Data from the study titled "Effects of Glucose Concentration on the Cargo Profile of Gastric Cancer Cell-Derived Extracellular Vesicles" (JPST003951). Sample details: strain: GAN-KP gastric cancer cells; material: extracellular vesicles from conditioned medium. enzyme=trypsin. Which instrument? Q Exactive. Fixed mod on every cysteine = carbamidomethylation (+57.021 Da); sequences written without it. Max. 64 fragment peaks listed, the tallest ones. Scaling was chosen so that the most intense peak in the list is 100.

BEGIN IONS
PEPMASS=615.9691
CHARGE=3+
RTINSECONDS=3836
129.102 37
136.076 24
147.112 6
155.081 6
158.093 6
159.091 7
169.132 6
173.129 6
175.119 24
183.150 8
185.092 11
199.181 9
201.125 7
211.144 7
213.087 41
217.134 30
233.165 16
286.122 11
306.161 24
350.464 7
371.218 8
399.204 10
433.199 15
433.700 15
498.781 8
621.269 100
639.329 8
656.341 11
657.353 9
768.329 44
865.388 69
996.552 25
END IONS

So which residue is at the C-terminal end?
That is arginine (R).

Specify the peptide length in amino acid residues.
17 residues long.

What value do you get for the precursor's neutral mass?
1844.885 Da, from (m/z − 1.00728) × 3.

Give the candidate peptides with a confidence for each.
LPGMIGSLPDPFGEEMR
Posterior probability: 0.99

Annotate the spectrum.
155.081 [int PG], 158.093 [y1-NH3], 173.129 [int SL-CO], 175.119 [y1], 183.150 [a2], 185.092 [int PD-CO], 201.125 [int SL], 211.144 [b2], 213.087 [int PD], 286.122 [int PGM], 306.161 [y2], 399.204 [b4], 433.199 [y7 2+], 433.700 [y7 2+ iso1], 621.269 [y5], 656.341 [b7], 768.329 [y6], 865.388 [y7]